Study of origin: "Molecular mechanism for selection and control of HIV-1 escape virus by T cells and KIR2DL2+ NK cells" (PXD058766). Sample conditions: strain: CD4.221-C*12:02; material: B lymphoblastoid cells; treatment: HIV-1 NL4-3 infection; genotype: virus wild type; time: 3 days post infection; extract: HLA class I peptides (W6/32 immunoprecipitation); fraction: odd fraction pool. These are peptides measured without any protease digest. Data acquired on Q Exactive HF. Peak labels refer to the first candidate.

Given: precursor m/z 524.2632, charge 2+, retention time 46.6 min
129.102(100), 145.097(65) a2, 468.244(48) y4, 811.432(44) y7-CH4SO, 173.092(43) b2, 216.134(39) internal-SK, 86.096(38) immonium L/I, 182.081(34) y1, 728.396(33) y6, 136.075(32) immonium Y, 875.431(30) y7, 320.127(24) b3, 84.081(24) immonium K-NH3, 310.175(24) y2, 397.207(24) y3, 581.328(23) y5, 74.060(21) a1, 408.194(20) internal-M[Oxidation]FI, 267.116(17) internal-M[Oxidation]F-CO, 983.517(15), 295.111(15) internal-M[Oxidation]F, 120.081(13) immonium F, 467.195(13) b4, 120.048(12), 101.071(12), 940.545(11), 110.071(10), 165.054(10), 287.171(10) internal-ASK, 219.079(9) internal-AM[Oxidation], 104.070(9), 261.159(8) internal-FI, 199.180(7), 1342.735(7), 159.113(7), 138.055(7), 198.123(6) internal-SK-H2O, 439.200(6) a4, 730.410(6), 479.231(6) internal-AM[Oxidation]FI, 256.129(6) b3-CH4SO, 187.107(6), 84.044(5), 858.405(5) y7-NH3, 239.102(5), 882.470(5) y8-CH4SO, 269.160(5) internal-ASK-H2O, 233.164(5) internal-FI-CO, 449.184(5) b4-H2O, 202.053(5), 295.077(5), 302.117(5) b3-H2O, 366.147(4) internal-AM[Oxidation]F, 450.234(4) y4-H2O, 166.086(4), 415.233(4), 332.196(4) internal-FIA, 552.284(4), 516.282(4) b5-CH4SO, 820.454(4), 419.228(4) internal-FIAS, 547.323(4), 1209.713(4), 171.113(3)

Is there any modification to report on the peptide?
Yes, it bears oxidation on M3.

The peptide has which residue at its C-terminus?
That is tyrosine (Y).

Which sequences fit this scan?
TAM[Oxidation]FIASKY
Confidence in the match: near certain, 99%

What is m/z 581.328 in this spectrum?
That's y5 at m/z 581.328, in other words the last 5 residues (IASKY), charge 1+.

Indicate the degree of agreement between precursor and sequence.
Calculation gives m/z 524.2626, hence an error of +1.1 ppm.

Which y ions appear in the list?
y1, y2, y3, y4, y5, y6 and y7.